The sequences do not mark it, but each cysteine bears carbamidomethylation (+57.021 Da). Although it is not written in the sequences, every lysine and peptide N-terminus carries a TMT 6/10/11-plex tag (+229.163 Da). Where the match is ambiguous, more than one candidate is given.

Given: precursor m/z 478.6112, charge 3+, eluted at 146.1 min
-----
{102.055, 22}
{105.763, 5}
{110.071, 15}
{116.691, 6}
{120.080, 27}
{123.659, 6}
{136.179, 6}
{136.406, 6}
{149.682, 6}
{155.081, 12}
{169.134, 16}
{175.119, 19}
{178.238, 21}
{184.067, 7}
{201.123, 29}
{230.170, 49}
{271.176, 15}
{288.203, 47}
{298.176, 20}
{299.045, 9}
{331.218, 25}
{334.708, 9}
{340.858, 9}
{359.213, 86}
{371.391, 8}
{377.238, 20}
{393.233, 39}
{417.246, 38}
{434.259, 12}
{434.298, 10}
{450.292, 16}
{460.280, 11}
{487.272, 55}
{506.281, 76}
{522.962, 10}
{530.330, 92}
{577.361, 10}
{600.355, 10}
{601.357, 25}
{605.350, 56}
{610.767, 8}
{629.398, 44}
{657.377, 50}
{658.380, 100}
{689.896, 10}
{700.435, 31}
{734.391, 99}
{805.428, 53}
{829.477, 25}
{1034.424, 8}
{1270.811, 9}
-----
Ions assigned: y1 +R = 175.12, y2 +L = 288.20, y3 +E = 417.25, y4 +L = 530.33, y5 +V = 629.40, y6 +A = 700.44, y7 +E = 829.48, b1 +E = 359.21, b2 +F = 506.28, b3 +V = 605.35, b4 +E = 734.39, b5 +A = 805.43, y2-NH3 = 271.18, a1 = 331.22, imm. E = 102.06, imm. F = 120.08, whole tag = 230.17
Top hit: EFVEAVLELR
How sure: confident, 99%
Also possible: none in contention
Theoretical neutral mass: 1432.8129 Da; Mass error: -0.8 ppm; Intensity explained: 58%; Backbone bonds with an ion: 9 of 9; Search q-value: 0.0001; Measured neutral mass: 1432.812 Da; Residues whose order the peaks leave open: none

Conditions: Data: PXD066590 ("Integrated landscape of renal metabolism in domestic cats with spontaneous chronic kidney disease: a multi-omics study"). The sample was sourced from Felis catus. The sample: material: kidney medulla. The digestion used trypsin. The instrument used was Orbitrap Fusion Lumos.